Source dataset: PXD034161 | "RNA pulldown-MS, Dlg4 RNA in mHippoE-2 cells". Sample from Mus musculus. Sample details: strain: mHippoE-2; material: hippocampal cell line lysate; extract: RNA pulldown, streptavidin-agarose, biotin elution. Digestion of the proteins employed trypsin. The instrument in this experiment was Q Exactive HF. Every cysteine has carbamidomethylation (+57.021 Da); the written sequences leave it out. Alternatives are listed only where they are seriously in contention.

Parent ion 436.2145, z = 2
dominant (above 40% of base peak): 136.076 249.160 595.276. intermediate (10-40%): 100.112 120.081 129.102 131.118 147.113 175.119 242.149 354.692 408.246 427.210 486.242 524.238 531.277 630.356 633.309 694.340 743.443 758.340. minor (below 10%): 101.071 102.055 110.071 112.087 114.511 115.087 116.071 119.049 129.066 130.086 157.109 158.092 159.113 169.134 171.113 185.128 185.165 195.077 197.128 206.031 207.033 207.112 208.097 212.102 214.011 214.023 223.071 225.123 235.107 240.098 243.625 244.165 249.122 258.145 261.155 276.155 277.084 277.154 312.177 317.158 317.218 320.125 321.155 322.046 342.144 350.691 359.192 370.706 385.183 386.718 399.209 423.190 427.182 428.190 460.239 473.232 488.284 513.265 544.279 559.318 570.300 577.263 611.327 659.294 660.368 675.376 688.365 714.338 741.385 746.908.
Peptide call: LYATM(+15.99)EK [almost certain, 99%]
Elemental formula: C38H62N8O13S
Calculated monoisotopic mass: 870.4157 Da
Matched intensity: 50%
Backbone bonds with an ion: 6 of 6
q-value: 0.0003
Measured neutral mass: 870.414 Da
Residues the ladder does not order: none
Interpreted peaks:
ion	m/z
imm E	102.055
y1-H2O	129.102
y1-NH3	130.086
imm Y	136.076
y1	147.113
a2	249.160
y2-H2O	258.145
y2	276.155
b2	277.154
int. ATM(+15.99)	320.125
y3-CH4SO	359.192
y3	423.190
p-H2O²⁺	427.210
y4-CH4SO	460.239
y4	524.238
y5-CH4SO	531.277
y5-H2O	577.263
y5	595.276
y6-CH4SO	694.340
y6	758.340